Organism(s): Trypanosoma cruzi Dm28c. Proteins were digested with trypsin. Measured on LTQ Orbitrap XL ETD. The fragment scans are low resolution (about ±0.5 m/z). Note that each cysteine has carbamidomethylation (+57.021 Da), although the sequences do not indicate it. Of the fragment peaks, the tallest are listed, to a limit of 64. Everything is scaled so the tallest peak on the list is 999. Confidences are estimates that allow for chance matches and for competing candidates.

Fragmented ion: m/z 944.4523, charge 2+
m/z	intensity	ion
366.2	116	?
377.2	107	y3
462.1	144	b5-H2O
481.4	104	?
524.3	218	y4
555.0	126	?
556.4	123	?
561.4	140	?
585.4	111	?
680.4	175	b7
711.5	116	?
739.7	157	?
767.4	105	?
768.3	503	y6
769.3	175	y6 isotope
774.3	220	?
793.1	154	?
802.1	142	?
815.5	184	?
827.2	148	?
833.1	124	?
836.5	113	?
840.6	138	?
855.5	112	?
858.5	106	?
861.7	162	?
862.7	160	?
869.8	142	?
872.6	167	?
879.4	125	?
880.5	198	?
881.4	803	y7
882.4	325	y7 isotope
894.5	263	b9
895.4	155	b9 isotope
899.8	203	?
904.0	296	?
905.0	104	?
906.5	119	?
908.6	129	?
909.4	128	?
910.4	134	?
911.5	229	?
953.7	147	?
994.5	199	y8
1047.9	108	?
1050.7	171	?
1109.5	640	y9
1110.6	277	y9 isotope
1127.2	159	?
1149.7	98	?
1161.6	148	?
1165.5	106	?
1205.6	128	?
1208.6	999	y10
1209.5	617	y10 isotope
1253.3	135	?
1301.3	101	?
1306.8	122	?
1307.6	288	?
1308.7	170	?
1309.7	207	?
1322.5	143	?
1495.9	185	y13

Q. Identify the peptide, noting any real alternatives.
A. YSAASSIVDILDEFSDR
Posterior probability: 99%
Could also be: -